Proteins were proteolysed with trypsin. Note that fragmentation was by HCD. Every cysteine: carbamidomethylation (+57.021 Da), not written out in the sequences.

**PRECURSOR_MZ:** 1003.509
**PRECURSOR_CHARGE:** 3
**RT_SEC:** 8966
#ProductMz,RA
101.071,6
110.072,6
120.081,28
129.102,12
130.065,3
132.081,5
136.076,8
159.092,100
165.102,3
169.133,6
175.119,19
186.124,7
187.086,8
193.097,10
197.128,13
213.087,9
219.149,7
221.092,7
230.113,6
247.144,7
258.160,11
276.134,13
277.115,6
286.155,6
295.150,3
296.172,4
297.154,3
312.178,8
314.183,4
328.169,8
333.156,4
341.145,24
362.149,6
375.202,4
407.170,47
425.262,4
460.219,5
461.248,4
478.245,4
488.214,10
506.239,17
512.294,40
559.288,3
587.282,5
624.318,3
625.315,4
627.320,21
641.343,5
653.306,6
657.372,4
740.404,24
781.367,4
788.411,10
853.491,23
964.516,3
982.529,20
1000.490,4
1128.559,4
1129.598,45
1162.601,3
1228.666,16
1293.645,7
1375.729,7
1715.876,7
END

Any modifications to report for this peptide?
No.

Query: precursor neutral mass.
The m/z less the proton mass (1.00728), all multiplied by 3, is 3007.505 Da.

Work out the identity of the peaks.
175.119 [y1 +R], 312.178 [y2 +H], 425.262 [y3 +L], 512.294 [y4 +S], 627.320 [y5 +D], 740.404 [y6 +L], 853.491 [y7 +L], 982.529 [y8 +E], 1129.598 [y9 +F], 1228.666 [y10 +V], 1375.729 [y11 +F], 1715.876 [y14 +PDQ], 221.092 [b2 +GY], 407.170 [b3 +W], 506.239 [b4 +V], 653.306 [b5 +F], 781.367 [b6 +Q], 1162.601 [b10], 1293.645 [b11 +M], 295.150 [y2-NH3], 964.516 [y8-H2O], 193.097 [a2], 478.245 [a4], 625.315 [a5], 169.133 [int PV-CO], 186.124 [int GK], 197.128 [int PV], 213.087 [int PD], 219.149 [int VF-CO], 247.144 [int VF], 258.160 [int WV-CO], 276.134 [int FQ], 277.115 [int FE], 286.155 [int WV], 314.183 [int QGK], 328.169 [int PVM], 333.156 [int FQG], 341.145 [int PDQ], 375.202 [int VFQ], 461.248 [int FQGK], 488.214 [int PDQF], 587.282 [int PDQFV], 101.071 [immonium Q], 110.072 [immonium H], 120.081 [immonium F], 136.076 [immonium Y], 159.092 [immonium W]

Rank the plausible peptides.
GYWVFQGKPVMPDQFVFELLDSLHR (0.99)

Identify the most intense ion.
The m/z 159.092 peak is immonium W, meaning the immonium ion of tryptophan.

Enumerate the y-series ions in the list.
y1, y2, y3, y4, y5, y6, y7, y8, y9, y10, y11 and y14.